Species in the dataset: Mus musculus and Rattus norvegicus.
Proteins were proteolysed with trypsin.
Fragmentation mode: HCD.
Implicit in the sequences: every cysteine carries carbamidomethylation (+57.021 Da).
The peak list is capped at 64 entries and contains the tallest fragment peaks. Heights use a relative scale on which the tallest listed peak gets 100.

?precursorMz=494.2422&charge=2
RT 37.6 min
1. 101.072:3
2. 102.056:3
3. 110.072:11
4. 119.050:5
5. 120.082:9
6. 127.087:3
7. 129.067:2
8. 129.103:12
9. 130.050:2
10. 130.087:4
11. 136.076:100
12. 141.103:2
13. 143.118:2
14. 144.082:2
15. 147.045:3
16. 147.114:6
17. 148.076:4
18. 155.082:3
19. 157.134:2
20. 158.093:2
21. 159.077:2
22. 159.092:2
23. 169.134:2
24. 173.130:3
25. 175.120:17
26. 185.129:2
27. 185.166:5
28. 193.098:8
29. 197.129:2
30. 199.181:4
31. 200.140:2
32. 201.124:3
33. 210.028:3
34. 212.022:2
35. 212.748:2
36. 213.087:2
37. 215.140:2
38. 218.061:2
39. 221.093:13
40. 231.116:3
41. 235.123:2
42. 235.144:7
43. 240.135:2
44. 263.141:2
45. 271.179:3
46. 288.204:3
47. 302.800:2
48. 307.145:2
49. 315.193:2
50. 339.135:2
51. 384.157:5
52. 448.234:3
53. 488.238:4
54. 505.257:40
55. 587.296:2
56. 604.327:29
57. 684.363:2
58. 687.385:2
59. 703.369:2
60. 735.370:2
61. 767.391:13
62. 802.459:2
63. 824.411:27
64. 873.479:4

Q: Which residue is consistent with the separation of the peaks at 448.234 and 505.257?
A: They sit 57.023 apart, and that matches glycine (G) (residue mass 57.021).

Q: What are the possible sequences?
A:
* YGYVGCIR (confident)

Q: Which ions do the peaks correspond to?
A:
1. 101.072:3 [?]
2. 102.056:3 [?]
3. 110.072:11 [?]
4. 119.050:5 [?]
5. 120.082:9 [?]
6. 127.087:3 [?]
7. 129.067:2 [?]
8. 129.103:12 [?]
9. 130.050:2 [?]
10. 130.087:4 [?]
11. 136.076:100 [imm(Y)]
12. 141.103:2 [?]
13. 143.118:2 [?]
14. 144.082:2 [?]
15. 147.045:3 [?]
16. 147.114:6 [?]
17. 148.076:4 [?]
18. 155.082:3 [?]
19. 157.134:2 [?]
20. 158.093:2 [y1-NH3]
21. 159.077:2 [?]
22. 159.092:2 [?]
23. 169.134:2 [?]
24. 173.130:3 [?]
25. 175.120:17 [y1]
26. 185.129:2 [?]
27. 185.166:5 [?]
28. 193.098:8 [a2]
29. 197.129:2 [?]
30. 199.181:4 [?]
31. 200.140:2 [?]
32. 201.124:3 [?]
33. 210.028:3 [?]
34. 212.022:2 [?]
35. 212.748:2 [?]
36. 213.087:2 [?]
37. 215.140:2 [?]
38. 218.061:2 [internal GC]
39. 221.093:13 [b2]
40. 231.116:3 [?]
41. 235.123:2 [?]
42. 235.144:7 [internal YV-CO]
43. 240.135:2 [?]
44. 263.141:2 [internal YV]
45. 271.179:3 [y2-NH3]
46. 288.204:3 [y2]
47. 302.800:2 [?]
48. 307.145:2 [?]
49. 315.193:2 [?]
50. 339.135:2 [?]
51. 384.157:5 [b3]
52. 448.234:3 [y3]
53. 488.238:4 [?]
54. 505.257:40 [y4]
55. 587.296:2 [y5-NH3]
56. 604.327:29 [y5]
57. 684.363:2 [?]
58. 687.385:2 [?]
59. 703.369:2 [?]
60. 735.370:2 [?]
61. 767.391:13 [y6]
62. 802.459:2 [?]
63. 824.411:27 [y7]
64. 873.479:4 [?]

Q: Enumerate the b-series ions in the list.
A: b2 and b3.